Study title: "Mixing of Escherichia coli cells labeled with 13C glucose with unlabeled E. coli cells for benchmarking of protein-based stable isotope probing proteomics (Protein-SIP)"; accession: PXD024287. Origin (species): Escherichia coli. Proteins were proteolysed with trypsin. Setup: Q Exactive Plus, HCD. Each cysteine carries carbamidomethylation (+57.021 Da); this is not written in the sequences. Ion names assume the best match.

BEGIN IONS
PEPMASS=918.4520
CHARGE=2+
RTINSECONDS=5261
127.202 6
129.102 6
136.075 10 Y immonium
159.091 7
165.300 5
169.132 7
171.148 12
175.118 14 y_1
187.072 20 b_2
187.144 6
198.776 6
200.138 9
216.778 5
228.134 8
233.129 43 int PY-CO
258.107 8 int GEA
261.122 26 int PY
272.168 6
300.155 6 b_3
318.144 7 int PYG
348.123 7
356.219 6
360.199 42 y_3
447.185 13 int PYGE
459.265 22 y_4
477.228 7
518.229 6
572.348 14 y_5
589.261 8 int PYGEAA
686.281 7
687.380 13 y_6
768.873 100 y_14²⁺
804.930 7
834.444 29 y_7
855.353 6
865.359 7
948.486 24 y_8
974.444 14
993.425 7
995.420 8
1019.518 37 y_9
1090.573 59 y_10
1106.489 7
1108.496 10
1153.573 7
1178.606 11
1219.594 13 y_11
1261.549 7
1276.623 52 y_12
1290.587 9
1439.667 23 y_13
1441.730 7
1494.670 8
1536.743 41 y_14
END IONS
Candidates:
  GELPYGEAANFDLVGQR, 99%
Formula: C81H122N22O27 | Calculated mass: 1834.8850 Da | Backbone bonds with an ion: 14 of 16 | Organism: Escherichia coli